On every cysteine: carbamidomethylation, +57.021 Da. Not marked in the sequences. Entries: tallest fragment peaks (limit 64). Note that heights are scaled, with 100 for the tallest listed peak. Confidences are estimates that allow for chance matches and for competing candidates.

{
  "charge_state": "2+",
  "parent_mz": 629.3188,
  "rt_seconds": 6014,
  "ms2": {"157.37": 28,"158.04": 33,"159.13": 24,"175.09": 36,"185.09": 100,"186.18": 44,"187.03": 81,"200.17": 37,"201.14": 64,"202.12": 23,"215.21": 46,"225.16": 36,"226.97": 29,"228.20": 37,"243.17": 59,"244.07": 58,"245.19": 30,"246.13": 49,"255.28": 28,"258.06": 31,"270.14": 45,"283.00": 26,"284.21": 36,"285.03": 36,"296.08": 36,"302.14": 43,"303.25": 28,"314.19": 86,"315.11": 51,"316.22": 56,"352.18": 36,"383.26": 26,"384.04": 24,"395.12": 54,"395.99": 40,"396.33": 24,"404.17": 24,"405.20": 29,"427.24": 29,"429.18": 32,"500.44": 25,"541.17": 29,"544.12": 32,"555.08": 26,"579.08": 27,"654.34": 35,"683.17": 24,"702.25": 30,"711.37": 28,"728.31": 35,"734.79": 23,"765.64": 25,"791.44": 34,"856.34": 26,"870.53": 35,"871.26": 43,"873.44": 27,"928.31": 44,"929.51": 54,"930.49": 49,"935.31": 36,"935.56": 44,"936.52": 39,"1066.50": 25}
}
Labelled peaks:
m/z 429.18: y4
m/z 870.53: y9
m/z 187.03: b2 +SV
m/z 283.00: b4-H2O
m/z 427.24: b6-H2O
m/z 541.17: b7-H2O
m/z 226.97: y2-NH3 or b3-NH3
Leading candidate: SVGGSGNGGRNAPK
Match confidence: 70%

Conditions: Species sampled: Escherichia coli. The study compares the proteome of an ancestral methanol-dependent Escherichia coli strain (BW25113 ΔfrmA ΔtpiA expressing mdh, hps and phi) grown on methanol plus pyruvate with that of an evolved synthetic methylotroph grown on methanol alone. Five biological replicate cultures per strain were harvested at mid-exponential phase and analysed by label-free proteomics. Sample conditions: material: cells. Cleaved with trypsin. Instrument = Orbitrap Fusion Lumos. Fragment m/z values are accurate only to about 0.5.